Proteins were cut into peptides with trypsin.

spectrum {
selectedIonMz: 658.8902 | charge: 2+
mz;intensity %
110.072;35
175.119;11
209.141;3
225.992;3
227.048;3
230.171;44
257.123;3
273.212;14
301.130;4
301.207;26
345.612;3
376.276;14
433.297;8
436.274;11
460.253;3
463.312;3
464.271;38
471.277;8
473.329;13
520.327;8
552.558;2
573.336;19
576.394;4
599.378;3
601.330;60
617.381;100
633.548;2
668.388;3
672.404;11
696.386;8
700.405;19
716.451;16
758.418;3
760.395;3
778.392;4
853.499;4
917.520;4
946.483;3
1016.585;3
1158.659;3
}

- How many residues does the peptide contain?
  Residue count: 8.

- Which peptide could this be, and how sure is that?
  [+229.1629]-AYHVPSGK[+229.1629]
Conf.: high

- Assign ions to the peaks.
    110.072 imm(H)
  230.171 cleaved tag
  273.212 a(1)
  301.130 internal YH
  301.207 b(1)
  376.276 y(1)
  433.297 y(2)
  436.274 a(2)
  464.271 b(2)
  520.327 y(3)
  573.336 a(3)
  599.378 y(4)-H2O
  601.330 b(3)
  617.381 y(4)
  672.404 a(4)
  700.405 b(4)
  716.451 y(5)

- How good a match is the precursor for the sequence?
  Since the calculated m/z is 658.8900, the error works out to +0.3 ppm.

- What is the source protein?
  Dual specificity mitogen-activated protein kinase kinase 5 (MAP2K5, Q13163), residues 183 to 190.

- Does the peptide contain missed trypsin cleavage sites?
  It has none.

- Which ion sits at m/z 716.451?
  m/z 716.451, ion y(5), the last 5 residues (VPSGK), charge 1+.